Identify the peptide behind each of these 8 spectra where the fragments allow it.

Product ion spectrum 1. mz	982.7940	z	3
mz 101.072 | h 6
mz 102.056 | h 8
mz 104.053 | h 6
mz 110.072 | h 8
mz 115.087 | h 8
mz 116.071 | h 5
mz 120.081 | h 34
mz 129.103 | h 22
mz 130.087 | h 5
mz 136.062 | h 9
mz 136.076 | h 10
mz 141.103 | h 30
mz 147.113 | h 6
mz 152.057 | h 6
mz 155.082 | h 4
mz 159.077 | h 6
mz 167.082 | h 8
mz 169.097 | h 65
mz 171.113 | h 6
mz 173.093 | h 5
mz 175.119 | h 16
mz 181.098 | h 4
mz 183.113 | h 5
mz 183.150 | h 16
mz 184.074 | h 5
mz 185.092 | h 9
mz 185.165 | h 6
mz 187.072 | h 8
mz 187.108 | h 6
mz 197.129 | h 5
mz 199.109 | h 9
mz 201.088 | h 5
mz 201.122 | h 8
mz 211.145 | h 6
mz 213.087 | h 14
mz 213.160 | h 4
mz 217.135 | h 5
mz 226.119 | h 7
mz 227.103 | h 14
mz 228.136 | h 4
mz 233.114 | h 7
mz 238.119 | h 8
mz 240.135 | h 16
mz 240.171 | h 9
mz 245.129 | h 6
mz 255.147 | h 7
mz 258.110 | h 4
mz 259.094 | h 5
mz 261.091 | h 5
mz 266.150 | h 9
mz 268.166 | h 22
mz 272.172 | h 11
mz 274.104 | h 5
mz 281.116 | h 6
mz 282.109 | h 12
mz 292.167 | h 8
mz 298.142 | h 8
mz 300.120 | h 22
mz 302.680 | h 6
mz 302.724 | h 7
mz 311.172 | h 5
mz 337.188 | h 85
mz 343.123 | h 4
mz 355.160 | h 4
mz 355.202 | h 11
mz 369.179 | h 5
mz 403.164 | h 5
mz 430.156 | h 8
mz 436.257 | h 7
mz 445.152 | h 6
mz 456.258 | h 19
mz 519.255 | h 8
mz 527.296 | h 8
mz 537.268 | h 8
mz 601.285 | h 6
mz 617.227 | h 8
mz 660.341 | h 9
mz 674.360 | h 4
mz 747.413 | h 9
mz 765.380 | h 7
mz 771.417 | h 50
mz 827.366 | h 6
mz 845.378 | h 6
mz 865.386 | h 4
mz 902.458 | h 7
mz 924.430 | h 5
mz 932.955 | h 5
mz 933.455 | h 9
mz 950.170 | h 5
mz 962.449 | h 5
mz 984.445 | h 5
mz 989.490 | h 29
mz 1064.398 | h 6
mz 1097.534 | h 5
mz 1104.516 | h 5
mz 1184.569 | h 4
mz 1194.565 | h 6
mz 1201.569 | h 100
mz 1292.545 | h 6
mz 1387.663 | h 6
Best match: DASSS(+79.97)PSPTATPIPAVSVPDSMPFAPSPR
Confidence: 35%
Alternatives: DASSSPS(+79.97)PTATPIPAVSVPDSMPFAPSPR, 35%; DASSSPSPTAT(+79.97)PIPAVSVPDSMPFAPSPR, 10%; DASS(+79.97)SPSPTATPIPAVSVPDSMPFAPSPR, 10%
Peaks accounted for under the best match:
104.053 imm. M
120.081 imm. F
159.077 a2
175.119 y1
187.072 b2
255.147 y2-NH3
268.166 int PAV
272.172 y2
274.104 b3
282.109 int PDS-H2O
300.120 int PDS
343.123 b4-H2O
430.156 b5-H3PO4
456.258 y4
527.296 y5
601.285 y11++
674.360 y6
771.417 y7
902.458 y8
989.490 y9
1064.398 b11-H2O
1104.516 y10
1194.565 b13-H3PO4
1201.569 y11
1292.545 b13
1387.663 y13

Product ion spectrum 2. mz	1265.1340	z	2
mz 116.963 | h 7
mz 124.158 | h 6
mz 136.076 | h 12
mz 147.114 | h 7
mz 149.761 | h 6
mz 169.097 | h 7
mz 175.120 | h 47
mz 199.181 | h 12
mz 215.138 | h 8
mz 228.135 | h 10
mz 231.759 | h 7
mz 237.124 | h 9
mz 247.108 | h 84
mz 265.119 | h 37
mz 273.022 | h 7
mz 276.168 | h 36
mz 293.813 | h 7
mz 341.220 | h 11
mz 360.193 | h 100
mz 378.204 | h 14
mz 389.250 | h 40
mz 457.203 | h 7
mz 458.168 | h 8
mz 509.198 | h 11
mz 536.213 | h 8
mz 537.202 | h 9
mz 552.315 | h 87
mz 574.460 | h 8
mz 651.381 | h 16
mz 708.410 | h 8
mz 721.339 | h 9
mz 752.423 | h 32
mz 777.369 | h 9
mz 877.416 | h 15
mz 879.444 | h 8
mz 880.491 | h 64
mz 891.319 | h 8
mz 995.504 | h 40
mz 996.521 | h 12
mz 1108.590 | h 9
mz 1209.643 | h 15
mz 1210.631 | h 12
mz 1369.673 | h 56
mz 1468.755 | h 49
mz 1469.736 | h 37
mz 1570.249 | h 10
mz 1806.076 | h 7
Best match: YTLLNGDNGIVC(+57.02)TLDQTVYLTR
Confidence: 99%
Mods: carbamidomethylation on C12 | Theoretical neutral mass: 2528.2581 Da | Precursor error: -1.8 ppm | Share of listed intensity explained: 76% | Cleavages seen: 15 of 21
Peaks accounted for:
136.076 imm. Y
175.120 y1
215.138 int TL
228.135 int LN
237.124 a2
247.108 b2-H2O
265.119 b2
276.168 y2
341.220 int LLN
360.193 b3-H2O
378.204 b3
389.250 y3
552.315 y4
651.381 y5
752.423 y6
777.369 b7
880.491 y7
995.504 y8
1108.590 y9
1209.643 y10
1369.673 y11
1468.755 y12

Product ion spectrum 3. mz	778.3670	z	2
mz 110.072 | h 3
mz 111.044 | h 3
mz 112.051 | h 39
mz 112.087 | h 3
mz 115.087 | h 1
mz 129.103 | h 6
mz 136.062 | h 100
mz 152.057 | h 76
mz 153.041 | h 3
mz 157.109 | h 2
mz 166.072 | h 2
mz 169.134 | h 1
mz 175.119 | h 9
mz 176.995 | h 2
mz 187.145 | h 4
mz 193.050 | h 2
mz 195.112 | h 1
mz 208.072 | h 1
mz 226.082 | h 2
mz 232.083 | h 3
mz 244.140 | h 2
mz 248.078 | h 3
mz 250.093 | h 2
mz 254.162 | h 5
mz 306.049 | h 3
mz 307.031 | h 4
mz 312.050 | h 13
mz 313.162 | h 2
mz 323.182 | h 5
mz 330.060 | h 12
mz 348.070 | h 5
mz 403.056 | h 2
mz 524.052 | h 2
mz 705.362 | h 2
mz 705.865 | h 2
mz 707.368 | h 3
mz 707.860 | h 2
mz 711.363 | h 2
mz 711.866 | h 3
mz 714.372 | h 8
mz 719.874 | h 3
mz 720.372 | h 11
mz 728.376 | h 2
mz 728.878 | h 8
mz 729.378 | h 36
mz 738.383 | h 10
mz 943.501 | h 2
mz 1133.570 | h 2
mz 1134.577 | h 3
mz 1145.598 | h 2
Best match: RSS(+79.97)HGTTVITSSSR
Confidence: 35%
Alternatives: RS(+79.97)SHGTTVITSSSR, 5%
Peaks accounted for under the best match:
110.072 imm. H
112.087 imm. R-NH3
157.109 y1-H2O
175.119 y1
244.140 b2
313.162 b3-H3PO4
729.378 parent-H3PO4++
1145.598 y11

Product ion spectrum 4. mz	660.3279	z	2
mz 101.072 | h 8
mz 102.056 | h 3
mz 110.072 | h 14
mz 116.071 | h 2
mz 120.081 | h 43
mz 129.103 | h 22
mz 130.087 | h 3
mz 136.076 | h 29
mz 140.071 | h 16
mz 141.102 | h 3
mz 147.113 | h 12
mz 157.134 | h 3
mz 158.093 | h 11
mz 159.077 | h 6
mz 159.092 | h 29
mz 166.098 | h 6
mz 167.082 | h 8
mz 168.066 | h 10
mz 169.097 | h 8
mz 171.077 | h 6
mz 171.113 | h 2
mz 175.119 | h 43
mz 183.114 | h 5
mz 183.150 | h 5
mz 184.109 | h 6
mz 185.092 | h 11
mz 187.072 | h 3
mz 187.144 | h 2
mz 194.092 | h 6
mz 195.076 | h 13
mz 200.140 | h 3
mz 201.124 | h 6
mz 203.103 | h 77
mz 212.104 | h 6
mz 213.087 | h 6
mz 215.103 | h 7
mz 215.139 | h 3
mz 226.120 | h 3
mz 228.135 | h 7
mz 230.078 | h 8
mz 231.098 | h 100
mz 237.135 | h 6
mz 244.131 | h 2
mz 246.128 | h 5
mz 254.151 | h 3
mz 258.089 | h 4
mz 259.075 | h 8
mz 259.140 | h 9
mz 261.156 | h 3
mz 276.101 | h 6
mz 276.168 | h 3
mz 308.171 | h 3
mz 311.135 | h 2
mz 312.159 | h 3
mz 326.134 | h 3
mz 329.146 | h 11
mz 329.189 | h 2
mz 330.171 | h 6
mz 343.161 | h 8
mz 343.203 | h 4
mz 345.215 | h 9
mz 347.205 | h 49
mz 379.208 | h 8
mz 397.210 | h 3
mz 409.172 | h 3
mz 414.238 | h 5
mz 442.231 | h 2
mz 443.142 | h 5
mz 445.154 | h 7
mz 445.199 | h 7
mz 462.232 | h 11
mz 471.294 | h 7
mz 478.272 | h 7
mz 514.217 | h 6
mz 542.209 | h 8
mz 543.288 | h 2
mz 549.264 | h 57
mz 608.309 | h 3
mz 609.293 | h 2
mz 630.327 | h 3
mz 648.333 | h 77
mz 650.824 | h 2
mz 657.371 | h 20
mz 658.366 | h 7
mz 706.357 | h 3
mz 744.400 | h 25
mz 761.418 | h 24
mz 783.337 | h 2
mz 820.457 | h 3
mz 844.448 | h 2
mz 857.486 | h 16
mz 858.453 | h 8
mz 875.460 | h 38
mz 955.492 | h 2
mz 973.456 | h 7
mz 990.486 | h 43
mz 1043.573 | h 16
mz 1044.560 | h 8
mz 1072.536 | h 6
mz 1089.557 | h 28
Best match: TEVDNLVSDATR
Confidence: 99%
Mods: none | Theoretical neutral mass: 1318.6365 Da | Precursor error: +3.6 ppm | Share of listed intensity explained: 57% | Cleavages seen: 10 of 11
Peaks accounted for:
102.056 imm. E
158.093 y1-NH3
159.077 int DA-CO
175.119 y1
187.072 int DA
200.140 int NL-CO
203.103 a2
213.087 b2-H2O
215.103 int VD
228.135 int NL
230.078 int DN
231.098 b2
259.140 y2-NH3
276.168 y2
312.159 b3-H2O
329.146 int VDN
330.171 b3
343.161 int DNL
347.205 y3
414.238 int NLVS
442.231 int VDNL
445.199 b4
462.232 y4
542.209 b5-NH3
549.264 y5
630.327 y6-H2O
648.333 y6
761.418 y7
875.460 y8
973.456 b9
990.486 y9
1072.536 y10-NH3
1089.557 y10

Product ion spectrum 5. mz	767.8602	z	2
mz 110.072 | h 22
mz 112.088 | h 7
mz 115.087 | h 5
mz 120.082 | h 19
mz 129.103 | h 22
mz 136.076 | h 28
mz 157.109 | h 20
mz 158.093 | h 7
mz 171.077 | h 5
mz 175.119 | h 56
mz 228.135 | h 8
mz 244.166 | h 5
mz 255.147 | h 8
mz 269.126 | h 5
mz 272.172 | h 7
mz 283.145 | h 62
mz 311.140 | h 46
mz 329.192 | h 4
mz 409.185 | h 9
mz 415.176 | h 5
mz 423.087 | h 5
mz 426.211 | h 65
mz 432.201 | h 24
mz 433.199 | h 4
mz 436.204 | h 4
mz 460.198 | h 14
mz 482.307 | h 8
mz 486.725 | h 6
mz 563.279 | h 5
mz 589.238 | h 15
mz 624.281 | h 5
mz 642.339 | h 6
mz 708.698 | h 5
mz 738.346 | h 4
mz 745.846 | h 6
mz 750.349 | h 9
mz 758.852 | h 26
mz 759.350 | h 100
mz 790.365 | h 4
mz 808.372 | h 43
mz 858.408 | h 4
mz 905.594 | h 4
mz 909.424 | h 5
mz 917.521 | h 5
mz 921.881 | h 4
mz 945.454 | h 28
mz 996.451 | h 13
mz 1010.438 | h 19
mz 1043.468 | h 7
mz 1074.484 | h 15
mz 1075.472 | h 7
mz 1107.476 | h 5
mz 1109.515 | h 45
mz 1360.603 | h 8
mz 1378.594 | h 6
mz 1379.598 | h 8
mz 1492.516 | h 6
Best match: RPGDVGMC(+57.02)VASTER
Confidence: 90%
Mods: carbamidomethylation on C8 | Theoretical neutral mass: 1533.7028 Da | Precursor error: +2.0 ppm | Share of listed intensity explained: 44% | Cleavages seen: 6 of 13
Peaks accounted for:
112.088 imm. R-NH3
157.109 y1-H2O
158.093 y1-NH3
175.119 y1
409.185 b4-NH3
426.211 b4
486.725 b9++
563.279 y5
758.852 parent-H2O++
759.350 parent-NH3++
1010.438 y9
1043.468 b10
1109.515 y10
1360.603 b13
1378.594 y13
1379.598 y13 isotope

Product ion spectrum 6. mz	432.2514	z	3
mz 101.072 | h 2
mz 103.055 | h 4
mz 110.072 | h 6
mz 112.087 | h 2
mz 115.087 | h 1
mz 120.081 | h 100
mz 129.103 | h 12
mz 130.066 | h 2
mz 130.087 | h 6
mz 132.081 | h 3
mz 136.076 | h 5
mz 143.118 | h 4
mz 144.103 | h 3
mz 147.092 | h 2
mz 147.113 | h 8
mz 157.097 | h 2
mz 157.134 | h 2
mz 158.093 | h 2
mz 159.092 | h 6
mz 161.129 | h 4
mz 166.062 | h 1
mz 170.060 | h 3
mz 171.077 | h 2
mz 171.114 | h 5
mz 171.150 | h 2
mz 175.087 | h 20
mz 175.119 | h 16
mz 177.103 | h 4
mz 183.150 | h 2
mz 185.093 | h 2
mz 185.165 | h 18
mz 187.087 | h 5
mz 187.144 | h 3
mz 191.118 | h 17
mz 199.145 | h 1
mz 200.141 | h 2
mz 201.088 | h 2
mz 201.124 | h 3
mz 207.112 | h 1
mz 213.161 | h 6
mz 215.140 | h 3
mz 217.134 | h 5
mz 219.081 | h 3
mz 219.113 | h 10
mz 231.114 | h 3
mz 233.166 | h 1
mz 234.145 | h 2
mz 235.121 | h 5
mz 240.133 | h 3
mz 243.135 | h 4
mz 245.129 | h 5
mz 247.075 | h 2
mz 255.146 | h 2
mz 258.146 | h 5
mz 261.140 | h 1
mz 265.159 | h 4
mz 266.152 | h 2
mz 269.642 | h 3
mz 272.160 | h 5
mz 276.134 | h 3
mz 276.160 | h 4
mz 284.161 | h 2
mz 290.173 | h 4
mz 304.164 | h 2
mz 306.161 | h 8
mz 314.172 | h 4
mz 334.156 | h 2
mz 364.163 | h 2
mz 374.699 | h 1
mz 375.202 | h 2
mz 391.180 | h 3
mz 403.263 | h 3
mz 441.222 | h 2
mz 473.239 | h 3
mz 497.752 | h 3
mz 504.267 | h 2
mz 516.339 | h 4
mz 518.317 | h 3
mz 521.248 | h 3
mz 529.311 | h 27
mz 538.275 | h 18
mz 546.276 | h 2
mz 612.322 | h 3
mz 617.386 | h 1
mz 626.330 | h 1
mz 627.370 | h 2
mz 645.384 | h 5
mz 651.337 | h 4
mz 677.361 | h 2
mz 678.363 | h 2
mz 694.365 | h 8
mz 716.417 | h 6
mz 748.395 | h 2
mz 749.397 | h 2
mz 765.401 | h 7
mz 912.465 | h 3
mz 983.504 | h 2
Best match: LVVAFAGVPHER
Confidence: 90%
Mods: none | Theoretical neutral mass: 1293.7194 Da | Precursor error: +10.0 ppm | Share of listed intensity explained: 40% | Cleavages seen: 9 of 11
Peaks accounted for:
110.072 imm. H
112.087 imm. R-NH3
120.081 imm. F
158.093 y1-NH3
175.119 y1
185.165 a2
213.161 b2
269.642 y4++
276.134 int FAG
304.164 y2
364.163 int PHE
375.202 int FAGV
441.222 y3
521.248 y4-NH3
538.275 y4
694.365 y6
765.401 y7
912.465 y8
983.504 y9

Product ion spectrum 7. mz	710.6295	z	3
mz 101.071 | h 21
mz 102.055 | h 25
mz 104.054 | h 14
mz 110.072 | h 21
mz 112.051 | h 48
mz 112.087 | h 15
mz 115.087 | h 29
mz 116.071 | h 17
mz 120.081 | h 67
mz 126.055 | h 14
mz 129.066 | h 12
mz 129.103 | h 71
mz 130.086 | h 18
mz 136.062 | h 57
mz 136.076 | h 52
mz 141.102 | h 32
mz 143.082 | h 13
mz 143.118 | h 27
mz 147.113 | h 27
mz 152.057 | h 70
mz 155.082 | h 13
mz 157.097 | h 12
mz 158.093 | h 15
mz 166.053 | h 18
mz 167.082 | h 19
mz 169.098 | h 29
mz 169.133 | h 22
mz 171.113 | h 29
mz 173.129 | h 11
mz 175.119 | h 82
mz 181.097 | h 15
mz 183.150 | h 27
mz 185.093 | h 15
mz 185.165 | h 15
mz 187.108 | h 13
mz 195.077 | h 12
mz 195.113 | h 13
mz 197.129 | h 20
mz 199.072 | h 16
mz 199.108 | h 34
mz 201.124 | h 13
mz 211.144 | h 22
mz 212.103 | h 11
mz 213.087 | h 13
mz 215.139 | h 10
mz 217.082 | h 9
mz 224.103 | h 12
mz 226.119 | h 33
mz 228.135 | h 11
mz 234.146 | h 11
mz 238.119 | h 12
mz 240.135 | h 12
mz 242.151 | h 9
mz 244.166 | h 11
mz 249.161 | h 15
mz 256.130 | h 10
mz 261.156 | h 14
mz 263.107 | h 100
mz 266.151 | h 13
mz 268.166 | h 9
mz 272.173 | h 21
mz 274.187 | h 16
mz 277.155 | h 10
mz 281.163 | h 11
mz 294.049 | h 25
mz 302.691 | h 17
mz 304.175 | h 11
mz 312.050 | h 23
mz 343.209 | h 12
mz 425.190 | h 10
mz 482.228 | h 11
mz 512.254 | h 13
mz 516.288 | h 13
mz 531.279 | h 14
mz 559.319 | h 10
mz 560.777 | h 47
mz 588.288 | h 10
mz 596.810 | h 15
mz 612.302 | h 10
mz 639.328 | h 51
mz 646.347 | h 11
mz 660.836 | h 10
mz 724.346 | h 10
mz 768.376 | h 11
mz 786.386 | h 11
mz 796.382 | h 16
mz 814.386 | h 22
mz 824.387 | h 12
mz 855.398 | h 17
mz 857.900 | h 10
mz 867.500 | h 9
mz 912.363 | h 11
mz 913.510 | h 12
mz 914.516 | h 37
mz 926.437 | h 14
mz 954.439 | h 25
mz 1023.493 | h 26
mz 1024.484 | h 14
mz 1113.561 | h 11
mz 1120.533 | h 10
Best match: RFSAAS(+79.97)T(+79.97)EPPASEPGFYR
Confidence: 45%
Alternatives: RFS(+79.97)AAS(+79.97)TEPPASEPGFYR, 25%; RFS(+79.97)AAST(+79.97)EPPASEPGFYR, 15%
Peaks accounted for under the best match:
102.055 imm. E
112.087 imm. R-NH3
120.081 imm. F
136.076 imm. Y
158.093 y1-NH3
175.119 y1
238.119 int PAS-H2O
256.130 int PAS
266.151 int PPA
304.175 b2
482.228 int PPASE
512.254 y9++
560.777 y10++
639.328 y5
768.376 y6
855.398 y7
912.363 b8-H3PO4
926.437 y8
1023.493 y9
1120.533 y10

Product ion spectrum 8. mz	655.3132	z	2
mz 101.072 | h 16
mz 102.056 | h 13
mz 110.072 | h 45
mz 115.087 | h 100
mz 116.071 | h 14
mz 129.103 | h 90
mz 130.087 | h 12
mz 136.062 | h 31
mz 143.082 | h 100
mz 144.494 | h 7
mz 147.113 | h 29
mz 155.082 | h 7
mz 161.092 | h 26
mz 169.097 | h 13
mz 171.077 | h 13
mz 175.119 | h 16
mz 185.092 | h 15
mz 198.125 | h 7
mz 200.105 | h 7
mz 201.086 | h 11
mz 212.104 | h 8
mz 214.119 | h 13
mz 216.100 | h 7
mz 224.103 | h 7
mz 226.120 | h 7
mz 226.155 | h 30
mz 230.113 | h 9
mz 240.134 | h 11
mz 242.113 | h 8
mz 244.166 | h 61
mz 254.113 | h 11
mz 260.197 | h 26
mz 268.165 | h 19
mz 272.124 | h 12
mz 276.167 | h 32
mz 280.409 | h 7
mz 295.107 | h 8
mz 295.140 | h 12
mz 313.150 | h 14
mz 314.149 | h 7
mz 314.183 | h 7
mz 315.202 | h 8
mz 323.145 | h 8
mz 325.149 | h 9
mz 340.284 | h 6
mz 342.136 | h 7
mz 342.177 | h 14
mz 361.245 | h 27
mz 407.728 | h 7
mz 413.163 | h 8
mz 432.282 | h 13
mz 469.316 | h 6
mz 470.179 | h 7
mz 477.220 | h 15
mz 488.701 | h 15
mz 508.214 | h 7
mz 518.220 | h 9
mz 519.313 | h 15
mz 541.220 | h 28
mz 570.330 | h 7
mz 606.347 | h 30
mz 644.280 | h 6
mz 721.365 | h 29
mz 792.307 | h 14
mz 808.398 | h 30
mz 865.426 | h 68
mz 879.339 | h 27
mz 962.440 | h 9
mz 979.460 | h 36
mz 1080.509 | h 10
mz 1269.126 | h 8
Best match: AASTNGSDSSATLK
Confidence: 99%
Mods: none | Theoretical neutral mass: 1308.6157 Da | Precursor error: -3.0 ppm | Share of listed intensity explained: 48% | Cleavages seen: 12 of 13
Peaks accounted for:
115.087 a2
129.103 y1-H2O
130.087 y1-NH3
143.082 b2
147.113 y1
212.104 b3-H2O
216.100 int TN
230.113 b3
260.197 y2
313.150 b4-H2O
361.245 y3
432.282 y4
519.313 y5
606.347 y6
721.365 y7
808.398 y8
865.426 y9
962.440 y10-NH3
979.460 y10
1080.509 y11

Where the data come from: The sample was taken from Neurospora crassa. The protease used was trypsin. The experiment used Q Exactive as its mass spectrometer.